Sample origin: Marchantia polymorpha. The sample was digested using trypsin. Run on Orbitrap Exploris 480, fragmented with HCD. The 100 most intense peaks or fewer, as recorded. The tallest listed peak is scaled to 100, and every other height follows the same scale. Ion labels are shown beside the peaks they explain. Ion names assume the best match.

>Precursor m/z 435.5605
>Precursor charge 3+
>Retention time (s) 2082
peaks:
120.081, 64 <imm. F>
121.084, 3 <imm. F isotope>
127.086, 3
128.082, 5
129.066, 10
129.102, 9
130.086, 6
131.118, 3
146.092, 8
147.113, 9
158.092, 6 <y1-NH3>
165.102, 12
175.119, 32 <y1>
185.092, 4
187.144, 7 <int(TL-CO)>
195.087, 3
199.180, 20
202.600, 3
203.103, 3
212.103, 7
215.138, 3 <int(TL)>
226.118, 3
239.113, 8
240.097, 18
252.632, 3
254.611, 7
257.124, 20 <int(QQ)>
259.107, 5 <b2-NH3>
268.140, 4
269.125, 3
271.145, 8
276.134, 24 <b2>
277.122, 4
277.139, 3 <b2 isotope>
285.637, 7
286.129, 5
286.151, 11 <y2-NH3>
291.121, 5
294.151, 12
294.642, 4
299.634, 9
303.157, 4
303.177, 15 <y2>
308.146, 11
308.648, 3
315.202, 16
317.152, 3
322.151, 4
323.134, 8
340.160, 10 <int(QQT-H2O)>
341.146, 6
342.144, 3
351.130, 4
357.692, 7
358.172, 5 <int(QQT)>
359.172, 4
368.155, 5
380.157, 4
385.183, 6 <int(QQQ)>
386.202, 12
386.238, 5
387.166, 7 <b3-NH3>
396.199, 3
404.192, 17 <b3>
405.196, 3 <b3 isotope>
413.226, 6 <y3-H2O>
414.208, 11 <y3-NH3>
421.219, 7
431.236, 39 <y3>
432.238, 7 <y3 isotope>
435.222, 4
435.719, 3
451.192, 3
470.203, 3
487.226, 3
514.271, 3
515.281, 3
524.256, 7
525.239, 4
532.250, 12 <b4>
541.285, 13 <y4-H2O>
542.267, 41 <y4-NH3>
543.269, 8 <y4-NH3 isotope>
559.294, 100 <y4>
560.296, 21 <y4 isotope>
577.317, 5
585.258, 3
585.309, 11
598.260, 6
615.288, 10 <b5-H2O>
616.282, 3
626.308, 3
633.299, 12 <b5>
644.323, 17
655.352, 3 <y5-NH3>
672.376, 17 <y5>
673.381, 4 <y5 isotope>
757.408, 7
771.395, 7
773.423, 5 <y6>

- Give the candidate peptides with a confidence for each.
  FQQQTLQQQR
Estimated probability: 99%
Lower-ranked matches: none in contention